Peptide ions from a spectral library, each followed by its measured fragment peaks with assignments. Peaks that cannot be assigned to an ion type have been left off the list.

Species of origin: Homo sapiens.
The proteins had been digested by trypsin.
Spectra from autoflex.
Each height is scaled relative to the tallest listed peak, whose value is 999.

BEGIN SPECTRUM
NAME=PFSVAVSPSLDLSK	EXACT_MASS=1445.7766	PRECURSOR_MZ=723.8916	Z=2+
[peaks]
(413.2112,257) = b4-H2O,(431.2299,108) = b4,(502.2644,168) = b5,(583.3220,78) = b6-H2O,(601.3342,145) = b6
(714.8898,137) = precursor-H2O++,(715.3786,165) = precursor-NH3++,(741.4115,154) = y7-H2O,(759.4207,562) = y7,(785.4146,65) = b8
(846.4534,999) = y8,(945.5179,365) = y9,(1016.5613,540) = y10,(1115.6370,159) = y11,(1202.6648,145) = y12
END SPECTRUM
Certainty: 99%